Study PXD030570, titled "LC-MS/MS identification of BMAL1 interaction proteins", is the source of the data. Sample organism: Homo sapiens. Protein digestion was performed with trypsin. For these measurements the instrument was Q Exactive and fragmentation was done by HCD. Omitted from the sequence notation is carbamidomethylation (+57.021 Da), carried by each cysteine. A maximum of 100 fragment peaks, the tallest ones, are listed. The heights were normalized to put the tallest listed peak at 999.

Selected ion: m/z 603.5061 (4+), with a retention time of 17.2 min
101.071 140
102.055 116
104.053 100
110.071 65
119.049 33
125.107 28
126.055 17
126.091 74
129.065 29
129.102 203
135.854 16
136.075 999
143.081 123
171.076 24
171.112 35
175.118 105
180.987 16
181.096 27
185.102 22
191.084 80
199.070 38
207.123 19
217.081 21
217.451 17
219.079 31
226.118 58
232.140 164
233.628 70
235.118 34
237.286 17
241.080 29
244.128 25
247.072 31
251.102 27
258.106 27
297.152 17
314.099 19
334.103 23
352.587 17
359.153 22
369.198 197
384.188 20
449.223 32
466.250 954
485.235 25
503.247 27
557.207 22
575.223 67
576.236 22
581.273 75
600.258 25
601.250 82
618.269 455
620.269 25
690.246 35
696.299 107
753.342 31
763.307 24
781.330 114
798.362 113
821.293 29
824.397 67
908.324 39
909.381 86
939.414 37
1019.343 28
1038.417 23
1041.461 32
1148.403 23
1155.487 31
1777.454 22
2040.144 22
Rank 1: (ac)-KGSSTDYQESMDTDKDDPHGR (more likely than not, 80%)
Neutral mass: 2409.995 Da
Peak annotations: {"imm Q": 101.071, "imm E": 102.055, "imm M": 104.053, "imm H": 110.071, "imm Y": 136.075, "b1": 171.112, "y1": 175.118, "y3(2+)": 185.102, "int. SM-CO": 191.084, "int. TD-H2O": 199.070, "int. PH-CO": 207.123, "int. TD": 217.081, "int. SM": 219.079, "y2": 232.140, "y4(2+)": 233.628, "int. PH": 235.118, "int. DK": 244.128, "int. MD": 247.072, "int. QE": 258.106, "b3-H2O": 297.152, "int. SMD": 334.103, "int. DKD": 359.153, "y3": 369.198, "b4-H2O": 384.188, "y4-NH3": 449.223, "y4": 466.250, "b5-H2O": 485.235, "b5": 503.247, "y5": 581.273, "b6-H2O": 600.258, "b6-NH3": 601.250, "b6": 618.269, "y6": 696.299, "b7-H2O": 763.307, "b7": 781.330, "y7": 824.397, "b8": 909.381, "y8": 939.414, "b9": 1038.417, "y10": 1155.487}